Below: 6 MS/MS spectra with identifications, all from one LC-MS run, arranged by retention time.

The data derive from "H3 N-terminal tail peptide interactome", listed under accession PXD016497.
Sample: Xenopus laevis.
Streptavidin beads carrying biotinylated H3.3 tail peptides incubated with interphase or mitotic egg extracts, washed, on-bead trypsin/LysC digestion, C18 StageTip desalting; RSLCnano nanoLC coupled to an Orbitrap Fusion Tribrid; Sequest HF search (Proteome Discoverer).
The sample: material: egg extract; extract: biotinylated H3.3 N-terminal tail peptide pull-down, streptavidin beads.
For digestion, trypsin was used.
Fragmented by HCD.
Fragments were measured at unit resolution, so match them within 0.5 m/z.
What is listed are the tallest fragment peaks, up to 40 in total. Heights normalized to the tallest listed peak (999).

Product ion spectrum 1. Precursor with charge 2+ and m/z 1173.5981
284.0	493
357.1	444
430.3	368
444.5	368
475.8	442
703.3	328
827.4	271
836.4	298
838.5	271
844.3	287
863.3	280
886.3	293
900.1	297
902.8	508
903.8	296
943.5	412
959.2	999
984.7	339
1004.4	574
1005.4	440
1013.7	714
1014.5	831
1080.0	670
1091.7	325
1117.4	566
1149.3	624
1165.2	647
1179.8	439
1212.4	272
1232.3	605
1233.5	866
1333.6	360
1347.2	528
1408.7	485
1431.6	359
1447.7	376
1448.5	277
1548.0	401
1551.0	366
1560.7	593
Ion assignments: b3-H2O 284.0; b4 430.3; y6 703.3; y8-NH3 886.3; y16^2 902.8; y17^2 959.2; y9 1004.4; y9 iso1 1005.4; y19^2 1080.0; y10 1117.4; b11-NH3 1212.4; y11 1232.3; y12 1333.6; y13 1447.7; y13 iso1 1448.5; y14 1560.7
Assignment: STLQIDQLNTDLTAERSNAQK
Estimated probability: 99%
Error: -0.3 ppm | Matched intensity: 42% | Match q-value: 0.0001

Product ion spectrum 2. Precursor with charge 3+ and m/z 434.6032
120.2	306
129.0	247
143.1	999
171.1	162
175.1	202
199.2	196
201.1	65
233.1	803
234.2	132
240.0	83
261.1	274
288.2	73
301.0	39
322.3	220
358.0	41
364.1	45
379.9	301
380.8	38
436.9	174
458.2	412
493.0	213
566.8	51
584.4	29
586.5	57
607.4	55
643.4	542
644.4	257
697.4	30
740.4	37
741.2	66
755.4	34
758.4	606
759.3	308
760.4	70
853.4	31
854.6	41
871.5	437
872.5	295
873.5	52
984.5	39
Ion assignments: imm(F) 120.2; a2 143.1; b2 171.1; y1 175.1; y3^2 201.1; y2 288.2; y6^2 322.3; y7^2 379.9; y4 458.2; y9^2 493.0; y10^2 566.8; y5 586.5; y6 643.4; y6 iso1 644.4; y7-H2O 740.4; y7 758.4; y7 iso1 759.3; y8-H2O 853.4; y8-NH3 854.6; y8 871.5; y8 iso1 872.5; y9 984.5
Assignment: GLFIIDGKGILR
Estimated probability: 99%
Error: +0.8 ppm | Matched intensity: 70% | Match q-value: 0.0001

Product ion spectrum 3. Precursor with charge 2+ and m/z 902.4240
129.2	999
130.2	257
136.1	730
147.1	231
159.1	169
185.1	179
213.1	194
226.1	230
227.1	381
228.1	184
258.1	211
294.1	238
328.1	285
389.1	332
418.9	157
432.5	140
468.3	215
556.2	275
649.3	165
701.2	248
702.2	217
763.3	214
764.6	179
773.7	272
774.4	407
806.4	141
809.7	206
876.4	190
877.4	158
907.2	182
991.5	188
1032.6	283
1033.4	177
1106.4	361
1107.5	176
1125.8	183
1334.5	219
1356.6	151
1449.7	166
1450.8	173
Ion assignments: y1-H2O or y2-H2O^2 129.2; y1 147.1; a2 159.1; b3 or y2-NH3 258.1; y3 389.1; y5 649.3; y6 763.3; y13^2 774.4; y14^2 809.7; y7 876.4; y8 991.5; y9 1106.4; y9 iso1 1107.5; y11 1334.5; y12 1449.7; y12 iso1 1450.8
Assignment: ADAPDDLDDLNFLNQK
Estimated probability: 99%
Error: +0.7 ppm | Matched intensity: 44% | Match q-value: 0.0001 | Species: Xenopus laevis

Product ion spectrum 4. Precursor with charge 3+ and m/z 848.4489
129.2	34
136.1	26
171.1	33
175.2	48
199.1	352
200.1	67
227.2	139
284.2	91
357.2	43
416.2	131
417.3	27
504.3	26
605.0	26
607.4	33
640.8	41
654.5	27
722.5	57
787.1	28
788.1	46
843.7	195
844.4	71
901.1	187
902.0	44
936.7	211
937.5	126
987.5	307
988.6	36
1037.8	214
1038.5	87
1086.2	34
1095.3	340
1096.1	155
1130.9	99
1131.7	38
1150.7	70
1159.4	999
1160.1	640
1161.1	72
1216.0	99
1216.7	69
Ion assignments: y1 175.2; a2 199.1; b2 227.2; b3 284.2; y4 416.2; y4 iso1 417.3; y12^2 607.4; b7-H2O 654.5; y14^2 722.5; y15^2 787.1; y16^2 843.7; y17^2 901.1; y18^2 936.7; y19^2 987.5; y20^2 1037.8; y21-H2O^2 1086.2; y21^2 1095.3; y22^2 1130.9; y23^2 1159.4; y24^2 1216.0
Assignment: ILGADTTADLEETGRVLSIGDGIAR
Estimated probability: 99%
Error: +0.4 ppm | Matched intensity: 67% | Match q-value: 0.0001

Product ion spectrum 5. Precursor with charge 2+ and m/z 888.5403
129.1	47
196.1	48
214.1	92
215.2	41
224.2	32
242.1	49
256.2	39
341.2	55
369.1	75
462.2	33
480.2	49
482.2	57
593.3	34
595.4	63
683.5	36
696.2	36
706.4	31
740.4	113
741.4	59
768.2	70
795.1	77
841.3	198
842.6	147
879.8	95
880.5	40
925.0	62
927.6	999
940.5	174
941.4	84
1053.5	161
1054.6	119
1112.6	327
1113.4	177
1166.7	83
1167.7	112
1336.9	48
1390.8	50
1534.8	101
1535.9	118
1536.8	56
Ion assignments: a2 214.1; b2-H2O 224.2; b2 242.1; b5-NH3 480.2; b6-NH3 593.3; y6 683.5; b7-NH3 706.4; y7 740.4; y7 iso1 741.4; y8 841.3; y9 940.5; y9 iso1 941.4; y10 1053.5; y10 iso1 1054.6; y11 1166.7; y13 1336.9; y15 1534.8; y15 iso1 1535.9
Assignment: QLPTGLLLVTGPLAINR
Estimated probability: 99%
Error: -0.5 ppm | Matched intensity: 37% | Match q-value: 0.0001

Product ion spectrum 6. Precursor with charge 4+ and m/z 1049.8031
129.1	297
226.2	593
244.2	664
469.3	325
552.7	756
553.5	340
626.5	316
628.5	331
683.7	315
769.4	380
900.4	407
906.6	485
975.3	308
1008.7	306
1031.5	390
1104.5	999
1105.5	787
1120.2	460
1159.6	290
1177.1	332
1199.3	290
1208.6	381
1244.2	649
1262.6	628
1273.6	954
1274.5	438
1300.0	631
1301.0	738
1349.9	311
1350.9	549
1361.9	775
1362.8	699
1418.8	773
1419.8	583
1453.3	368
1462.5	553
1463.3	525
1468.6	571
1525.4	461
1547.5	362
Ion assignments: y1-H2O 129.1; y2-H2O 226.2; y2 244.2; b4 469.3; b7 769.4; b8 900.4; y8 906.6; y27^3 975.3; b9 1031.5; y10 1104.5; y10 iso1 1105.5; b10 1159.6; y22-H2O^2 1199.3; y22^2 or b33^3 1208.6; y12 1262.6; b11 1273.6; b11 iso1 1274.5; y24^2 1300.0; y25^2 1349.9; b37^3 1350.9; b24^2 or y13 1361.9; y27^2 1462.5
Assignment: ARQLTAQMMQNPQVLAALQERLDDLVGTPTGYIESLPK
Estimated probability: 90%
Error: +1.5 ppm | Matched intensity: 56% | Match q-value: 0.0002